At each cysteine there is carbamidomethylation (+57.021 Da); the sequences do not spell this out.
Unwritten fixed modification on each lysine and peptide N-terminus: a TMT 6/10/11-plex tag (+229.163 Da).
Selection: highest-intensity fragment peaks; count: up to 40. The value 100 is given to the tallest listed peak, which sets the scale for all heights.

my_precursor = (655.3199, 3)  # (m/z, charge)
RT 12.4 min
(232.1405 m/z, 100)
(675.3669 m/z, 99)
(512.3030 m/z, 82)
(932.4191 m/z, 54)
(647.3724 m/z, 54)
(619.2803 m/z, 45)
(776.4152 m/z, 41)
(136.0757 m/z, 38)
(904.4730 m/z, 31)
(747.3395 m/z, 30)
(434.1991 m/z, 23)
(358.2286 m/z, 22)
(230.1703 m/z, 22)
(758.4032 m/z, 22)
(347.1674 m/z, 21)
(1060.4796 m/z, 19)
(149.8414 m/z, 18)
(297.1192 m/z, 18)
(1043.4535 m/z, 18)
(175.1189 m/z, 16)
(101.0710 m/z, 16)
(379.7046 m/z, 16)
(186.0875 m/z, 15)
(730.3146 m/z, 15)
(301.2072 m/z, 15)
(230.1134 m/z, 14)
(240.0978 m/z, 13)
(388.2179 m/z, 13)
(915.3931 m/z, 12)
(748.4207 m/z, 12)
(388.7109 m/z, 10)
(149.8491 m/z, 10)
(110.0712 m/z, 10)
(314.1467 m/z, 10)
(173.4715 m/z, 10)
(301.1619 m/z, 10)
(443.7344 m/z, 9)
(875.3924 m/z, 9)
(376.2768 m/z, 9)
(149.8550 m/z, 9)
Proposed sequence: AGPGYTQQGQQGQSN[Deamidated]GR
ID confidence: 0.99
Modified residues: deamidation on N15; Molecular formula: C77[13C]4H127N26[15N]O30; Intensity explained: 85%; Protein match: Cell division control protein (CTHT_0042820, G0SAM6); Residues: 885-901; Protein's organism: Chaetomium thermophilum
Fragment matches: {"immonium Q": 101.0710, "immonium Y": 136.0757, "y1": 175.1189, "QG internal": 186.0875, "TQ internal": 230.1134, "tag ion": 230.1703, "y2": 232.1405, "b1": 301.2072, "QQG internal": 314.1467, "y3": 347.1674, "b2": 358.2286, "y4": 434.1991, "b4": 512.3030, "y6": 619.2803, "a5": 647.3724, "b5": 675.3669, "y7-NH3": 730.3146, "y7": 747.3395, "a6": 748.4207, "b6-H2O": 758.4032, "b6": 776.4152, "y8": 875.3924, "b7": 904.4730, "y9-NH3": 915.3931, "y9": 932.4191, "y10-NH3": 1043.4535, "y10": 1060.4796}

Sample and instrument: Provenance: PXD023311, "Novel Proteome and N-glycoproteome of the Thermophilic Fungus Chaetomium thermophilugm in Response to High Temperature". The origin of the sample is Thermochaetoides thermophila. Sample details: strain: CGMCC 3.17990; material: mycelium; medium: CCM medium; time: 3 days growth; temperature: 30, 50 and 55 °C mixed in one TMT set; fraction: 4. Digestion: trypsin. For these measurements the instrument was Q Exactive Plus and fragmentation was done by HCD.